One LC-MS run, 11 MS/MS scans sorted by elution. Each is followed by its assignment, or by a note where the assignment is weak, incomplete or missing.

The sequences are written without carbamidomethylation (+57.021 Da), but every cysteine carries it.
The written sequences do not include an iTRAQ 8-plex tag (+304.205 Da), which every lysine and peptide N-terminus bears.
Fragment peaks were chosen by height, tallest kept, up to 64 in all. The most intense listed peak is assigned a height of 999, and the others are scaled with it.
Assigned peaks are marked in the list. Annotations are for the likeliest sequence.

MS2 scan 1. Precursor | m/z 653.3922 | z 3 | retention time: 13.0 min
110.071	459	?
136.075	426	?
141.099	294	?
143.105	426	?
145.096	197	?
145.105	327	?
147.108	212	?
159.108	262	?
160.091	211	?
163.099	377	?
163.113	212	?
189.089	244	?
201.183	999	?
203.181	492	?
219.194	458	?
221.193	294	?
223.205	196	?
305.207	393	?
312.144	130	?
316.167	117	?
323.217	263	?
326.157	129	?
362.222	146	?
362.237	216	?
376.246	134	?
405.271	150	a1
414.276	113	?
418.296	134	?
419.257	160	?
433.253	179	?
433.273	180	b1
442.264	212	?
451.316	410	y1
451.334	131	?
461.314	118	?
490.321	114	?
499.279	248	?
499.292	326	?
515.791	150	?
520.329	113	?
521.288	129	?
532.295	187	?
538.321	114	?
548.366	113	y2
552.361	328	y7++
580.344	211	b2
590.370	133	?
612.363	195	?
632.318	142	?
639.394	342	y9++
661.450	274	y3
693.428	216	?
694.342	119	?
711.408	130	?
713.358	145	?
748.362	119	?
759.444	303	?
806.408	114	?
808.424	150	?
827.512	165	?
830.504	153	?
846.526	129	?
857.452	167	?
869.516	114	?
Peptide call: QFTSSVFVPIPK
ID confidence: toss-up, 40%

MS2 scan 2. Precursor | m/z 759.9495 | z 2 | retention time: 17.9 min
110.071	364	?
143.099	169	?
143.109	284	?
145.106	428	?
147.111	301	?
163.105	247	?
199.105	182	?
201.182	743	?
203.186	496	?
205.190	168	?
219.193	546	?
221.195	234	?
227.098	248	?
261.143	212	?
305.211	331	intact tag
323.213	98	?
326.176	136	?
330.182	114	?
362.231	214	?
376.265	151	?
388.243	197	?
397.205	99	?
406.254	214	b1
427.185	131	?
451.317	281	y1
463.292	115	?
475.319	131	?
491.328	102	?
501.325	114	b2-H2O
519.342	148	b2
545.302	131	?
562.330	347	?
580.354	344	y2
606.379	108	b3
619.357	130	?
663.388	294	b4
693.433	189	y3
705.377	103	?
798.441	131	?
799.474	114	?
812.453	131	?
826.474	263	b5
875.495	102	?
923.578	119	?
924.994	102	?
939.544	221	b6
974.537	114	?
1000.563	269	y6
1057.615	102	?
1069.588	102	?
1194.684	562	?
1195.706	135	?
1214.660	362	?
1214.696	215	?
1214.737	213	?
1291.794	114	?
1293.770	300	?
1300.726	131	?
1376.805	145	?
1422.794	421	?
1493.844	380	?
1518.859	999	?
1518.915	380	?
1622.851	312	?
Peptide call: TLSGYLEK
ID confidence: very likely, 85%
Precursor error: -4.6 ppm
Backbone bonds with an ion: 7 of 7

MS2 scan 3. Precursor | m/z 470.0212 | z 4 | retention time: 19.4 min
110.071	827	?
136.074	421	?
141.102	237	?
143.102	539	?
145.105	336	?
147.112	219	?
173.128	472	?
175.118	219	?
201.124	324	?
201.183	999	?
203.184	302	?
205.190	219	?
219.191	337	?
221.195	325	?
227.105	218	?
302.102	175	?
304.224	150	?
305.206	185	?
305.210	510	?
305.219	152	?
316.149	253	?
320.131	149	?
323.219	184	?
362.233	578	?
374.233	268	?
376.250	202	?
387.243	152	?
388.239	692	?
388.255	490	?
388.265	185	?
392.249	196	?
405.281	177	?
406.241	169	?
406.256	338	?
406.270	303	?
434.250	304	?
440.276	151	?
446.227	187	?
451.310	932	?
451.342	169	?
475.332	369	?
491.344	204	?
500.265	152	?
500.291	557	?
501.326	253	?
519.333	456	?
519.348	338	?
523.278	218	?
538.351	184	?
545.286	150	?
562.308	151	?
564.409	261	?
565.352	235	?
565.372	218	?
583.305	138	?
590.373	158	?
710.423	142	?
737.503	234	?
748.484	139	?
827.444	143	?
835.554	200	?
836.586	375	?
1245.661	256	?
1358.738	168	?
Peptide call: unknown

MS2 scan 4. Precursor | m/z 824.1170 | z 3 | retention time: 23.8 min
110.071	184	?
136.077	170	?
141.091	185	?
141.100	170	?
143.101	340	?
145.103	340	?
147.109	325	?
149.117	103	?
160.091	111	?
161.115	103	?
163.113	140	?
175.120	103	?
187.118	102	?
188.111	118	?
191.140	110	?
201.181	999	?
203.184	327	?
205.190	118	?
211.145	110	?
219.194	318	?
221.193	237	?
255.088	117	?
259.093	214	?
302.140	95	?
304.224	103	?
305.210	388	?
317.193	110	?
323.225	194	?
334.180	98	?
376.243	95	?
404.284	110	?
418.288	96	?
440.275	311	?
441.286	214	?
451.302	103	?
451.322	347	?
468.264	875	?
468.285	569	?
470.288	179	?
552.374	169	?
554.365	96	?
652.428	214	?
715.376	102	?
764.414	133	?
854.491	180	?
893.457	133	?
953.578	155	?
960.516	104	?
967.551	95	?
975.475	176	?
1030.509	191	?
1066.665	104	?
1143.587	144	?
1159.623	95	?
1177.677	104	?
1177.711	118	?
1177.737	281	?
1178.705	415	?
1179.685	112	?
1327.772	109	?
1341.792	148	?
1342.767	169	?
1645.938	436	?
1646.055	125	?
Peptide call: no peptide assigned

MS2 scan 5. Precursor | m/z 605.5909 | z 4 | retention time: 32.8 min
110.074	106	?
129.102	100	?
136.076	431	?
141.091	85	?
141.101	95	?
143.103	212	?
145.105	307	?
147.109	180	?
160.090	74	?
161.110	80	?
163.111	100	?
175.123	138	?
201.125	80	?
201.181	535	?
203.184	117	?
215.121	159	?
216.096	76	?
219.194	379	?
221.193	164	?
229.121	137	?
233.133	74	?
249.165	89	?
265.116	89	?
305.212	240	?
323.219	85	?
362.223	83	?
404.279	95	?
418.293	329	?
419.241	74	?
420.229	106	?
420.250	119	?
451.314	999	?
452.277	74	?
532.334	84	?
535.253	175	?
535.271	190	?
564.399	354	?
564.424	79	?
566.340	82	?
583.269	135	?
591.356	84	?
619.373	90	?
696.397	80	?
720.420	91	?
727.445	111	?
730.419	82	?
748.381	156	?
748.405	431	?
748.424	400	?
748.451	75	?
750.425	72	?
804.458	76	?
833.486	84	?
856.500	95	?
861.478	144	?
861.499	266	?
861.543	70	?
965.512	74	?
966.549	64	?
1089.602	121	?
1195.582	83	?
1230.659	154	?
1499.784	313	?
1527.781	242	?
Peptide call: unknown

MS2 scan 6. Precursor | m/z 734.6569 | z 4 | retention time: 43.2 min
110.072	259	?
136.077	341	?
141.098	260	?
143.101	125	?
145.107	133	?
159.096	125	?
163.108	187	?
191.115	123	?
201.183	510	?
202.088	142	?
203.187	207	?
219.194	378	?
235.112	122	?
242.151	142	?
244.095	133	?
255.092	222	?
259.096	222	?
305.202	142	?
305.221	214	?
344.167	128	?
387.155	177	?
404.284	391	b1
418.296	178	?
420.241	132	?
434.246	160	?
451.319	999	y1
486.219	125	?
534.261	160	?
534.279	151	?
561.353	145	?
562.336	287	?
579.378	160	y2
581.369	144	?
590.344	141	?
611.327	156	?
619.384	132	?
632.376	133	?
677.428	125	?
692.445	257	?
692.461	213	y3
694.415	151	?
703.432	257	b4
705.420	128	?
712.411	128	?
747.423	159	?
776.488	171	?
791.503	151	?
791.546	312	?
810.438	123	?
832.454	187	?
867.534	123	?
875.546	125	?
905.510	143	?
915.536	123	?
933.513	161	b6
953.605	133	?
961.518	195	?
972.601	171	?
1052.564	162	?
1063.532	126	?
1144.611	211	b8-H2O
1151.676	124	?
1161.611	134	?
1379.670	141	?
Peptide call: VLADETQTIEQAGLANSVVIQK
ID confidence: very likely, 85%
Precursor error: -17.1 ppm
Backbone bonds with an ion: 6 of 21

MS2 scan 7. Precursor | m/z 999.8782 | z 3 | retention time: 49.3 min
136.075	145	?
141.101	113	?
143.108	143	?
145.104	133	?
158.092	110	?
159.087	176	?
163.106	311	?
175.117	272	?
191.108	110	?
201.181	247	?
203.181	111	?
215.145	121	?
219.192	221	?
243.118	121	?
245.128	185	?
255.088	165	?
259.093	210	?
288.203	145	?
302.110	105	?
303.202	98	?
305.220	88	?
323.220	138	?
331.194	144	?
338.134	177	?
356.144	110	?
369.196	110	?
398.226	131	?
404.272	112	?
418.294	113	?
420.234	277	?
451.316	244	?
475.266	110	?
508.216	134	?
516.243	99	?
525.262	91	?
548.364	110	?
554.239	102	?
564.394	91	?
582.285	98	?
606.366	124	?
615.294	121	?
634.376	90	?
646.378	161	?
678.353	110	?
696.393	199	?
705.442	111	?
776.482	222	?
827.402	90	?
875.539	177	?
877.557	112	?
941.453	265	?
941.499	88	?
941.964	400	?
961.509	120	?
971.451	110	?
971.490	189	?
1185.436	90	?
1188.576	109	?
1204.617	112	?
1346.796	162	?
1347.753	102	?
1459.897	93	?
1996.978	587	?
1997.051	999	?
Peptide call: no reliable match

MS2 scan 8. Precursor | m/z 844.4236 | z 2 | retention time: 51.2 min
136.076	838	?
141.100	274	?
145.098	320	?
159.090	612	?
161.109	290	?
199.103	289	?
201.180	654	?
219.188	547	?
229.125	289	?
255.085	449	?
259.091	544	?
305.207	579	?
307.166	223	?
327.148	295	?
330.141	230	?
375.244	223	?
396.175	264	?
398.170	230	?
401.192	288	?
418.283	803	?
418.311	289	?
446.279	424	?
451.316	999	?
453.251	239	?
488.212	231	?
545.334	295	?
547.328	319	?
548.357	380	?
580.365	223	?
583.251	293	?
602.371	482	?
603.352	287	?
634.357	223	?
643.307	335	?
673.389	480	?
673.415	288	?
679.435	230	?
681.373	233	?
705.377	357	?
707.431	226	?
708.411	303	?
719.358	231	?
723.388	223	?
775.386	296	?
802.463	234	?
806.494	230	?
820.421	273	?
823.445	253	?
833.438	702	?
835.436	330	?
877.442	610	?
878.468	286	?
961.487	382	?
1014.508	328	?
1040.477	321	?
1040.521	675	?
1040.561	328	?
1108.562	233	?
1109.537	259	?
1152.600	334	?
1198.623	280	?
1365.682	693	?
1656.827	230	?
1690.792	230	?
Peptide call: not identified

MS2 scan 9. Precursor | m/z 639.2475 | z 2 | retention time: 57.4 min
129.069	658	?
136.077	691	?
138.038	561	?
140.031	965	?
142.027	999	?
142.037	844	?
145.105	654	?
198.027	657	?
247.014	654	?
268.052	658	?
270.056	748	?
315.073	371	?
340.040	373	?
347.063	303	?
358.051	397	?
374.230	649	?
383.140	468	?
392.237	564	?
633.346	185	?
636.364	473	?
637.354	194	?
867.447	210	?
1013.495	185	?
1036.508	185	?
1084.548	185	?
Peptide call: no confident match

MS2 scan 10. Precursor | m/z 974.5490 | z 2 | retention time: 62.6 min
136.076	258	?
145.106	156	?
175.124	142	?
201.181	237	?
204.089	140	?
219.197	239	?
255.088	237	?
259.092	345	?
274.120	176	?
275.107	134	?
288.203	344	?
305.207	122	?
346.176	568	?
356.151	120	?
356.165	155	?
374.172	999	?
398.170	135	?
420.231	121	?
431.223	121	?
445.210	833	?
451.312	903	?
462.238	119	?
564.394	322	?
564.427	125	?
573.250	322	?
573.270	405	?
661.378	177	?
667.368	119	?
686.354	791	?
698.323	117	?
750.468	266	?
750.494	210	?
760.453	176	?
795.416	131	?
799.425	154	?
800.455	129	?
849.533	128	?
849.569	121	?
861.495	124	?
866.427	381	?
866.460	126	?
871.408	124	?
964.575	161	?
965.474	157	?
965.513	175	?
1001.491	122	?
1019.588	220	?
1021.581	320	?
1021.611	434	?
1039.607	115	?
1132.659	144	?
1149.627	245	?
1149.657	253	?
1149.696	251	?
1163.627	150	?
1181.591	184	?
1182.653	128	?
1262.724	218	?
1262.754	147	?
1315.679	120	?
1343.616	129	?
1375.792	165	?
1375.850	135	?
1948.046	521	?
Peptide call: unknown

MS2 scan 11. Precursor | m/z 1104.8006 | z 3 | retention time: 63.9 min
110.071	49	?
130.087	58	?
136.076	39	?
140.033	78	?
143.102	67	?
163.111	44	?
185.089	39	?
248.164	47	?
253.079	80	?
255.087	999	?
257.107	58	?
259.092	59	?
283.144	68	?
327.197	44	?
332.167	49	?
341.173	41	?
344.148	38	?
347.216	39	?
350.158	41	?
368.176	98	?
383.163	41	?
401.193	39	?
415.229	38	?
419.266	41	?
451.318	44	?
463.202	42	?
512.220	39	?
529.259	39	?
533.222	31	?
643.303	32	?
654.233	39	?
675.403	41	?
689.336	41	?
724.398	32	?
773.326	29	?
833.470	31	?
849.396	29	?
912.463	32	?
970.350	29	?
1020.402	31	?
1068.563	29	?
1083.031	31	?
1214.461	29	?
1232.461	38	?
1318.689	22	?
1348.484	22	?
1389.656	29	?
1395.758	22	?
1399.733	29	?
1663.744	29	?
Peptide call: unidentified

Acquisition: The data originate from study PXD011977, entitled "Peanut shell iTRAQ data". Organism of origin: Arachis hypogaea. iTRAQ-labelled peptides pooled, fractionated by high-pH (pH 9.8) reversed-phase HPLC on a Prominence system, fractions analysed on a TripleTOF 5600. The sample: run type: fraction series; material: shell; extract: high-pH reversed-phase peptide fraction; itraq channels: mixed treatment conditions. Digested with trypsin. The instrument used was TripleTOF 5600.